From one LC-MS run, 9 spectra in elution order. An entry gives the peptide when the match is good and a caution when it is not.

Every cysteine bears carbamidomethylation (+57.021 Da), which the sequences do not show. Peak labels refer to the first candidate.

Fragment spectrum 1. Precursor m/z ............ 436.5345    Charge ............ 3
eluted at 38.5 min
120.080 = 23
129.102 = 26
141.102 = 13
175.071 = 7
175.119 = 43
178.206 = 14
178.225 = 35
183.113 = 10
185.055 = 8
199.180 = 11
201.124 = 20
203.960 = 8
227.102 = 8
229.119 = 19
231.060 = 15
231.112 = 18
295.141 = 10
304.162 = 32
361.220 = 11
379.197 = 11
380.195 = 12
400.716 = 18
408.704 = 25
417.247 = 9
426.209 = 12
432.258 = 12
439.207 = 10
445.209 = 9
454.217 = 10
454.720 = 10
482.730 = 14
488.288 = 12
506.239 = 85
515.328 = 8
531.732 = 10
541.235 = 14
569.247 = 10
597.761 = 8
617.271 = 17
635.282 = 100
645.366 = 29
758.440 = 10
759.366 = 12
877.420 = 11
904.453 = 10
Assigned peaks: y1 +R (175.119), y2 +E (304.162), y4 +AM (506.239), y5 +E (635.282), y6 +K(gg) (877.420), y7²⁺ +S (482.730), y9²⁺ +DD (597.761), b2 +ID (229.119), y5-H2O (617.271), y8-NH3²⁺ (531.732), a2 (201.124), internal DD (231.060)
Call: IDDSK(gg)EAMER (confidence 0.99)
Bonds covered: 8 of 9
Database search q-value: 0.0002
Source protein: Transformer-2 protein homolog alpha (TRA2A, Q13595)
Measured neutral mass: 1306.582 Da

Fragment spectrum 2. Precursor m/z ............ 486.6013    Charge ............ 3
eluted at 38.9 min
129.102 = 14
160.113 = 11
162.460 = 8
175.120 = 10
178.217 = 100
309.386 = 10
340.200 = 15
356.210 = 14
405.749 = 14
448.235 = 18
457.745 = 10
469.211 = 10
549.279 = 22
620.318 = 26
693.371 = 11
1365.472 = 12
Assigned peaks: y1 +R (175.120), y4 +AMA (448.235), y5 +T (549.279), y6 +A (620.318)
Call: KEK(gg)PAAVATAMAR (confidence 0.80) or K(gg)EKPAAVATAMAR (confidence 0.05)
Source protein: Fanconi anemia group I protein (FANCI, Q9NVI1)
Measured neutral mass: 1456.782 Da

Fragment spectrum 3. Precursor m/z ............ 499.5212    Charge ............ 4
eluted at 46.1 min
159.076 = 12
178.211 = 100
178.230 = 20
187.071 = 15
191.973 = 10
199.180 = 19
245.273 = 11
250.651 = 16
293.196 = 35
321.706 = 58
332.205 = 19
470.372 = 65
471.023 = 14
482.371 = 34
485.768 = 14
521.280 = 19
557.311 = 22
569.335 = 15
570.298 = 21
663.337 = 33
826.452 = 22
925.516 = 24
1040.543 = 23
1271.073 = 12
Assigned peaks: y5 (569.335), y7 +EQ (826.452), y8 +V (925.516), y9 +D (1040.543), y10²⁺ +V (570.298), y12²⁺ +GE (663.337), b4 (557.311)
Call: RASK(gg)IGEVDVEQHTLAK (confidence 0.90)
Bonds covered: 7 of 16
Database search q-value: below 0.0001
Source protein: G2/mitotic-specific cyclin-B1 (CCNB1, P14635)
Measured neutral mass: 1994.056 Da

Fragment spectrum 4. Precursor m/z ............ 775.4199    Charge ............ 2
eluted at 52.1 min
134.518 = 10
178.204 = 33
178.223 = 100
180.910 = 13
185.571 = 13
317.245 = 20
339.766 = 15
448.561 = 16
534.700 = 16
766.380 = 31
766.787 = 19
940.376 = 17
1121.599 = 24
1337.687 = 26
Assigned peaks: y7 (766.380), y9 +K(gg)L (1121.599), y11 +SE (1337.687)
Call: LVSEK(gg)LASYQAAR (confidence 0.90)
Bonds covered: 3 of 12
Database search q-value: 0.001
Source protein: Myc proto-oncogene protein (MYC, P01106)
Measured neutral mass: 1548.825 Da

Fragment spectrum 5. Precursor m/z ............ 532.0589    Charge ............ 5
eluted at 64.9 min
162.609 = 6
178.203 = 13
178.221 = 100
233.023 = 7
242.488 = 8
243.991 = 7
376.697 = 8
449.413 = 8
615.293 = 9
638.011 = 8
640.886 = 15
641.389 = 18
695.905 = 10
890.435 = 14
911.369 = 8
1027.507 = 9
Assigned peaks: y7 (890.435), y8 +H (1027.507), y10²⁺ +SD (615.293)
Call: NGDFHYK(gg)QIPISDHWSQNLSR (confidence 0.60)
Measured neutral mass: 2655.258 Da

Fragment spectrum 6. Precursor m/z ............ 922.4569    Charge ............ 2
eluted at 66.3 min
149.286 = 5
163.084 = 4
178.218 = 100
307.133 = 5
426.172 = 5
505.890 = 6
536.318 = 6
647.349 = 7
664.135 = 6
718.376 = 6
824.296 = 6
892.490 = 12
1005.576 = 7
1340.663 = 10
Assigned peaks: y3 +FK(gg)K (536.318), y6 +DLQ (892.490), y7 +I (1005.576), y10 +DGY (1340.663), y4-NH3 (647.349)
Call: LSSTDDGYIDLQFK(gg)K (confidence 0.85)
Bonds covered: 4 of 14
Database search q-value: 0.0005
Source protein: Transmembrane protein 230 (TMEM230, Q96A57)
Measured neutral mass: 1842.899 Da

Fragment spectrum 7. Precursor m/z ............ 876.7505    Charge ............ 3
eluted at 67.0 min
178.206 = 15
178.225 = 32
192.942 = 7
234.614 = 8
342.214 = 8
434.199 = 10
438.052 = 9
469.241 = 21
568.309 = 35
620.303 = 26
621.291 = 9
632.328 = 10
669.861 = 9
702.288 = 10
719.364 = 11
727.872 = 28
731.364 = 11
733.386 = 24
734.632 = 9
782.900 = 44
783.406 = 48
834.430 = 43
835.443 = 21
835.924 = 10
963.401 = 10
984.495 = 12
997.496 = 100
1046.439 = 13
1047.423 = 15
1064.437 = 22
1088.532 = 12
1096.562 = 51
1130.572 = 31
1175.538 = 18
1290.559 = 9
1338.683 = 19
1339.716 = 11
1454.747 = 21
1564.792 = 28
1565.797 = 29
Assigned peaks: y4 (434.199), y6 +SV (620.303), y7 +L (733.386), y8 +T (834.430), y9 +Y (997.496), y10 +V (1096.562), y11 +K(gg) (1338.683), y11²⁺ (669.861), y13 +PE (1564.792), y13²⁺ (782.900), b7 (702.288), b10 +FSQ (1064.437), b10-H2O (1046.439), b10-NH3 (1047.423), internal K(gg)V (342.214), internal PEK(gg) (469.241), internal PEK(gg)V (568.309), y13²⁺ isotope (783.406), y13 isotope (1565.797)
Call: TPCNAGTFSQPEK(gg)VYTLSVSGDR (confidence 0.90)
Bonds covered: 9 of 22
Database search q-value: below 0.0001
Source protein: Mitotic checkpoint protein BUB3 (BUB3, O43684)
Measured neutral mass: 2627.230 Da

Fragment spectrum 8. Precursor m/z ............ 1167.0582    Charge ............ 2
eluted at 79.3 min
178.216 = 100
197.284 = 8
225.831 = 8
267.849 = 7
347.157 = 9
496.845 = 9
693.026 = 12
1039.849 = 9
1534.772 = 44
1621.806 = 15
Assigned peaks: y12 (1534.772), y13 +S (1621.806)
Call: SVTCTYSPALNK(gg)MFCQLAK (confidence 0.50) or SVTCTYSPALNKMFCQLAK(gg) (confidence 0.10)
Measured neutral mass: 2332.102 Da

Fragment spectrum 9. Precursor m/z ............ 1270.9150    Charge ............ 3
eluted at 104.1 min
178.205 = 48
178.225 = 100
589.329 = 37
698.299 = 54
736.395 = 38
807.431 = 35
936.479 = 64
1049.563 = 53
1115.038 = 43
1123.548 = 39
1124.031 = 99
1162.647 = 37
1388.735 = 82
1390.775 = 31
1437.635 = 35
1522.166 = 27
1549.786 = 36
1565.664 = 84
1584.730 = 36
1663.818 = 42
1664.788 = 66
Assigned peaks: y5 (589.329), y6 +F (736.395), y7 +A (807.431), y8 +E (936.479), y9 +I (1049.563), y10 +L (1162.647), y12 +PE (1388.735), y14 +DC (1663.818), y19²⁺ (1123.548), b12 (1565.664), y19-NH3²⁺ (1115.038), y24-NH3²⁺ (1437.635), internal PEENLD (698.299)
Call: WK(gg)GFTDADNTWEPEENLDCPELIEAFLNSQK (confidence 0.90)
Bonds covered: 9 of 30
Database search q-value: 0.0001
Source protein: Chromobox protein homolog 3 (CBX3, Q13185)
Measured neutral mass: 3809.723 Da

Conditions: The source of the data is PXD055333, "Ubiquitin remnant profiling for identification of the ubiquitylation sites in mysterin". Sample source (organism): Homo sapiens. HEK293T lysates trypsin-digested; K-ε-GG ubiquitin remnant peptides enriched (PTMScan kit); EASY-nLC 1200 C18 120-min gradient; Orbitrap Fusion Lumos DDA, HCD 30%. Recorded for this sample: strain: HEK293T; material: cells; extract: K-ε-GG ubiquitin remnant peptide enrichment. The proteins had been digested by trypsin. Instrument: Orbitrap Fusion Lumos, HCD.